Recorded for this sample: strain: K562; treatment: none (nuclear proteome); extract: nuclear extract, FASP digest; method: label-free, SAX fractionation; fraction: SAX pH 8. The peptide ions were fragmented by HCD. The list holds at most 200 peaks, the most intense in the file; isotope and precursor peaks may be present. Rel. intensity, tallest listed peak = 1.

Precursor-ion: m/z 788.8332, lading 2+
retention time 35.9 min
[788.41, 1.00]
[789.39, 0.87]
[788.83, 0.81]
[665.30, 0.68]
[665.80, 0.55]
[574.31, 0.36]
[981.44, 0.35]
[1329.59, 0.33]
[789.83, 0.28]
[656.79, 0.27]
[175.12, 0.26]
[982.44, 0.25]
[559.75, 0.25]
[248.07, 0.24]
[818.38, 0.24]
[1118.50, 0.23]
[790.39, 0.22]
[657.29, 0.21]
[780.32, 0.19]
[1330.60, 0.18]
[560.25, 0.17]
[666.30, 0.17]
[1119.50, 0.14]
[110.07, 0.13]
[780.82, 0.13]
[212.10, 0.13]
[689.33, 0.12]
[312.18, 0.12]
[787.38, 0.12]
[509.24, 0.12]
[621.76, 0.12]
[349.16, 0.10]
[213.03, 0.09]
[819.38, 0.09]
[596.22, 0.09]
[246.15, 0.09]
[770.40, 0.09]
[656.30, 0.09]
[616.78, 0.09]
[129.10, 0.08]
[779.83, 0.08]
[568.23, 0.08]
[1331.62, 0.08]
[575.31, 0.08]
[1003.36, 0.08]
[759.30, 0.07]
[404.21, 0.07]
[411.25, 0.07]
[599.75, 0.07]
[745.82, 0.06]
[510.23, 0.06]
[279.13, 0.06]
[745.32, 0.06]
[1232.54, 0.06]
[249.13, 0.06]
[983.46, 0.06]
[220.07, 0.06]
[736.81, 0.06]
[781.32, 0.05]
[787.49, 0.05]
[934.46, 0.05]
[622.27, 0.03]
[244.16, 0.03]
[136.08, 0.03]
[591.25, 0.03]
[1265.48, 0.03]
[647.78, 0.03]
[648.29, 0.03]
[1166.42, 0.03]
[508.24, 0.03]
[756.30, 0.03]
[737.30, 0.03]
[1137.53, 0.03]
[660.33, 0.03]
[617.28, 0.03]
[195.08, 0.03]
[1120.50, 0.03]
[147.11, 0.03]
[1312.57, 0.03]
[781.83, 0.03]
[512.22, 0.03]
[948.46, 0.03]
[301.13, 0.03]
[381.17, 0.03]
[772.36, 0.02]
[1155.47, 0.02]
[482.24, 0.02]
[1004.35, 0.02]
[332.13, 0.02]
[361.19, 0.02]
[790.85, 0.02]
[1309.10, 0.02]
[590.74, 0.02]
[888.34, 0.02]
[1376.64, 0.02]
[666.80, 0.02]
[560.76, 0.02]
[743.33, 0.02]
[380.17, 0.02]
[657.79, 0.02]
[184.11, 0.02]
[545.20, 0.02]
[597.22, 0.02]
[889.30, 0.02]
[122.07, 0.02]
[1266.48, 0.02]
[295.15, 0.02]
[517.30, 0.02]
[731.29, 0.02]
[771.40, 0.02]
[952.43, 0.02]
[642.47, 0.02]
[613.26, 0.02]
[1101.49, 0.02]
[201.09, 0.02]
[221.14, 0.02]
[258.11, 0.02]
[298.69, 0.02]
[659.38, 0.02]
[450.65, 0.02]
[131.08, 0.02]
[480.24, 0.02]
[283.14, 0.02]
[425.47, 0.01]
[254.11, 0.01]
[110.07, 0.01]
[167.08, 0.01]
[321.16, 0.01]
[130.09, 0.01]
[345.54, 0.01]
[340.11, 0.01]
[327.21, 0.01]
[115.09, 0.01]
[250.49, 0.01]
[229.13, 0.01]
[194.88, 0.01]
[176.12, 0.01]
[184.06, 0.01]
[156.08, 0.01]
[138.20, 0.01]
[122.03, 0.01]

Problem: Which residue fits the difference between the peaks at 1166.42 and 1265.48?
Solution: gap=99.06; residue=valine (V); residue mass=99.07

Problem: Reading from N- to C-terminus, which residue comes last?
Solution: Arginine, written R.

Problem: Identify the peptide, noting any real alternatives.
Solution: SC[Carbamidomethyl]PNHYEDYVHR, confident, 99%

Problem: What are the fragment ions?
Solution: 110.07 (H immonium), 136.08 (Y immonium), 175.12 (y1), 176.12 (y1 13C), 184.11 (int(PN-CO)), 212.10 (int(PN)), 220.07 (a2), 248.07 (b2), 295.15 (y2-NH3), 301.13 (int(HY)), 312.18 (y2), 349.16 (int(PNH)), 411.25 (y3), 512.22 (int(PNHY)), 545.20 (int(HYED)), 559.75 (y8 2+), 560.25 (y8 2+ 13C), 568.23 (a5), 574.31 (y4), 575.31 (y4 13C), 596.22 (b5), 616.78 (y9 2+), 617.28 (y9 2+ 13C), 656.30 (y10-H2O 2+), 656.79 (y10-NH3 2+), 657.29 (y10-NH3 2+ 13C), 657.79 (y10-NH3 2+ 13C2), 665.30 (y10 2+), 665.80 (y10 2+ 13C), 666.30 (y10 2+ 13C2), 666.80 (y10 2+ 13C3), 689.33 (y5), 736.81 (y11-NH3 2+), 745.32 (y11 2+), 745.82 (y11 2+ 13C), 756.30 (int(PNHYED)), 779.83 (parent-H2O 2+), 780.32 (parent-NH3 2+), 780.82 (parent-NH3 2+ 13C), 788.83 (parent 2+), 818.38 (y6), 819.38 (y6 13C), 888.34 (b7), 981.44 (y7), 982.44 (y7 13C), 1003.36 (b8), 1101.49 (y8-NH3), 1118.50 (y8), 1119.50 (y8 13C), 1120.50 (y8 13C2), 1166.42 (b9), 1232.54 (y9), 1265.48 (b10), 1266.48 (b10 13C), 1312.57 (y10-NH3), 1329.59 (y10), 1330.60 (y10 13C)

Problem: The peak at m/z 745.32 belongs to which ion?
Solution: Peak m/z 745.32 -> y11 2+: the last 11 residues (CPNHYEDYVHR), charge 2+.

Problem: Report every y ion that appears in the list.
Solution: y1, y2, y3, y4, y5, y6, y7, y8, y9, y10 and y11.

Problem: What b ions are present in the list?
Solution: b2, b5, b7, b8, b9 and b10.

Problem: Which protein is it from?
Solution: Probable ATP-dependent RNA helicase DDX46 (DDX46, Q7L014), residues 695 to 706.